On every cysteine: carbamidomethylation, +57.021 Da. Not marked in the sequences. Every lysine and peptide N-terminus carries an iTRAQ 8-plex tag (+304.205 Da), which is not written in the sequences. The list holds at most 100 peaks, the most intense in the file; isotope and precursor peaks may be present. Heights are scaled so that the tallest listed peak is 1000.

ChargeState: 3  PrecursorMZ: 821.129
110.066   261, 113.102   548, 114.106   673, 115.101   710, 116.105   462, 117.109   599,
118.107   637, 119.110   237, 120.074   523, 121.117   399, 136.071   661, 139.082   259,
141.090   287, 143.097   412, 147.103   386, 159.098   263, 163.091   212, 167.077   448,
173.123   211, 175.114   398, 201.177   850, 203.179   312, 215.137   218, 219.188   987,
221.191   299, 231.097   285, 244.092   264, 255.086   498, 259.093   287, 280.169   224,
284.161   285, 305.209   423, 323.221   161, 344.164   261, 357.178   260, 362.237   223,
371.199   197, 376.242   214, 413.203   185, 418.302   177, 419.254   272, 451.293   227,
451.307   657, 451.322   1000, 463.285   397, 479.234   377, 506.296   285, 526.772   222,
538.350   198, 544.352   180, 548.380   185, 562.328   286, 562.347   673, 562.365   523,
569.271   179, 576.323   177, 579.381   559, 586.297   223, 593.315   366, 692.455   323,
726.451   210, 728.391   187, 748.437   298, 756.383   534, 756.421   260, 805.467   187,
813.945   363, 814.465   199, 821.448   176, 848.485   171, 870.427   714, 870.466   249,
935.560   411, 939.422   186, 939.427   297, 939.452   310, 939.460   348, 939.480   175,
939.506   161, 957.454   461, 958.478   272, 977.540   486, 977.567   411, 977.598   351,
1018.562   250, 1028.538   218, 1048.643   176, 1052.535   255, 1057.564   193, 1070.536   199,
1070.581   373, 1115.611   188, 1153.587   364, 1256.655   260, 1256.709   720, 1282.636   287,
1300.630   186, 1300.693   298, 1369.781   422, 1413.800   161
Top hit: GGSSYNSLTELIDQLQK (0.99)
PTMs: only the fixed ones; Formula: C93[13C]14H177N27[15N]2O36; Matched intensity: 36%; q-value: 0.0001; Precursor neutral mass: 2460.365 Da
Assignments: y1 = 451.322, y2 = 579.381, y3 = 692.455, y5 = 935.560, y6 = 1048.643, b1 = 362.237, b2 = 419.254, b3 = 506.296, b4 = 593.315, b5 = 756.383, b6 = 870.427, b7 = 957.454, b8 = 1070.536, b10 = 1300.630, y2-NH3 = 562.347, b7-H2O = 939.452, b8-H2O = 1052.535, b9-H2O = 1153.587, b10-H2O = 1282.636, a5 = 728.391, int IDQ = 357.178, tag reporter = 113.102, tag reporter = 114.106, tag reporter = 115.101, tag reporter = 116.105, tag reporter = 117.109, tag reporter = 118.107, tag reporter = 119.110, tag reporter = 121.117

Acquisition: The sample material stems from Arachis hypogaea. Sample conditions: run type: fraction series; material: shell; extract: high-pH reversed-phase peptide fraction; itraq channels: mixed treatment conditions. The proteins underwent trypsin digestion. Analysis was carried out on TripleTOF 5600.